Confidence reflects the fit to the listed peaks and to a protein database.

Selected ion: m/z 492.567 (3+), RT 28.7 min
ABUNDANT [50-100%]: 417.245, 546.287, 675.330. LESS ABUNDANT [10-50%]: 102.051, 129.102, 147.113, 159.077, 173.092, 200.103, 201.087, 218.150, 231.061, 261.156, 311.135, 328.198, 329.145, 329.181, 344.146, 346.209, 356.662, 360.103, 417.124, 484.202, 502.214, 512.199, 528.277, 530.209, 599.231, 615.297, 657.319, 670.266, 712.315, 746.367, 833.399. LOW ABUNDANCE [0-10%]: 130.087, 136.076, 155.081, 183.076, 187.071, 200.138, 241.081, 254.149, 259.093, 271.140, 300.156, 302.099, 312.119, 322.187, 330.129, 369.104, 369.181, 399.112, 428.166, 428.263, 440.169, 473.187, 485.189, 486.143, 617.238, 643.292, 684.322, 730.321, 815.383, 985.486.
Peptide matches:
* IN[Deamidated]DEGLSAEEAQAK | 98%
PTMs: deamidation on N2
Formula: C60H98N16O27
Calculated mass: 1474.6787 Da
Matched intensity: 83%
Backbone bonds with an ion: 11 of 13
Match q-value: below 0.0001
Organism: Sordaria macrospora
Fragment annotation:
y1 147.11
y2 218.15
y3 346.21
y4 417.25
y5 546.29
y6 675.33
y7 746.37
y8 833.40
b3 344.15
b4 473.19
b5 530.21
b6 643.29
b7 730.32
y1-H2O 129.10
y1-NH3 130.09
y2-H2O 200.14
y3-H2O 328.20
y3-NH3 329.18
y5-H2O 528.28
y6-H2O 657.32
y8-H2O 815.38
y10-H2O 985.49
b5-H2O 512.20
b7-H2O 712.32
a5 502.21
a6 615.30
internal SA 159.08
internal AE-CO 173.09
internal AE-H2O 183.08
internal EG 187.07
internal AQ 200.10
internal AE 201.09
internal N[Deamidated]D 231.06
internal EE-H2O 241.08
internal EE 259.09
internal AQA 271.14
internal EGL 300.16
internal DEG 302.10
internal EAQ-H2O 311.14
internal AEE-H2O 312.12
internal EAQ 329.15
internal AEE 330.13
internal N[Deamidated]DE 360.10
internal N[Deamidated]DEG 417.12

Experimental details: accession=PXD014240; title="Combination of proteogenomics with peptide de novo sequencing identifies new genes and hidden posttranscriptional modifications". Organism(s): Sordaria macrospora. Recorded for this sample: strain: R19027 (wild type); genotype: wild type; genome: PRJNA391581; material: mycelium; time: 7 days; medium: BMM liquid medium; method: trypsin digestion, pH 8. Proteins were cut into peptides with trypsin.